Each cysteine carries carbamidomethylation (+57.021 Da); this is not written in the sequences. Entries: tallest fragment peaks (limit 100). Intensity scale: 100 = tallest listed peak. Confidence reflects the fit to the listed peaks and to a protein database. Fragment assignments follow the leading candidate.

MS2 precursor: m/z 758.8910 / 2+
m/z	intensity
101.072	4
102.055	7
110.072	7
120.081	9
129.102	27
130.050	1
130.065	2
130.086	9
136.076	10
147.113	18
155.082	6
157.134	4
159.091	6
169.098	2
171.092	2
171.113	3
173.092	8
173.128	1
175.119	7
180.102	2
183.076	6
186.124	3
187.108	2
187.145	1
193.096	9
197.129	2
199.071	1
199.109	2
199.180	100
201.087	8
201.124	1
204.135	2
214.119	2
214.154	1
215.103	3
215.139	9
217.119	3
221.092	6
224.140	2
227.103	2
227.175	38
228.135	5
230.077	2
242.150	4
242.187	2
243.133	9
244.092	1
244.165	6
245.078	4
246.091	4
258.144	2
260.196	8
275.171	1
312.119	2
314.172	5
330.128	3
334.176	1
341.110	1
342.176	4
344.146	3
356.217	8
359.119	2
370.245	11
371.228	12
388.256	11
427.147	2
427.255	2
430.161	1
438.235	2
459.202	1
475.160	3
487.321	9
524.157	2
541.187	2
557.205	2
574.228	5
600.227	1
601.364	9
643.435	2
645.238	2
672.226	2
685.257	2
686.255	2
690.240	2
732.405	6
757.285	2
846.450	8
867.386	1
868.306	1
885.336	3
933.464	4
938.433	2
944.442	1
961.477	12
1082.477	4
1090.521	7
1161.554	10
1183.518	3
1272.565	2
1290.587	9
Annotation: 147.113 = y1; 260.196 = y2; 388.256 = y3; 487.321 = y4; 601.364 = y5; 732.405 = y6; 846.450 = y7; 961.477 = y8; 1090.521 = y9; 1161.554 = y10; 1290.587 = y11; 227.175 = b2; 356.217 = b3; 427.255 = b4; 129.102 = y1-H2O; 130.086 = y1-NH3; 242.187 = y2-H2O; 370.245 = y3-H2O; 371.228 = y3-NH3; 944.442 = y8-NH3; 199.180 = a2; 173.092 = internal EA-CO; 183.076 = internal EA-H2O; 186.124 = internal NV-CO; 201.087 = internal EA; 214.119 = internal NV; 214.154 = internal QL-CO; 215.139 = internal IE-CO; 228.135 = internal VQ; 230.077 = internal DN; 242.150 = internal QL; 243.133 = internal IE; 245.078 = internal ED; 246.091 = internal NM; 312.119 = internal EAE-H2O; 314.172 = internal IEA; 330.128 = internal EAE; 341.110 = internal EDN-H2O; 342.176 = internal NVQ; 359.119 = internal EDN; 459.202 = internal NMNV; 475.160 = internal DNMN; 101.072 = Q immonium; 102.055 = E immonium
Candidate: LIEAEDNMNVQLK
Match probability: 99%
Mods: none
Formula: C64H109N17O23S
Mass error: +4.7 ppm
Share of listed intensity explained: 72%
Cleavages seen: 11 of 12
Order not shown by the fragments: none

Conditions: The sample under study is from Neurospora crassa. Sample details: strain: FGSC 2489; genotype: wild type; medium: Vogel's salts, pre-grown on 2% sucrose; treatment: glucomannodextrins; dose: 2 mM; time: 2 minute. Proteins were subjected to digestion with trypsin. Instrument used: Q Exactive.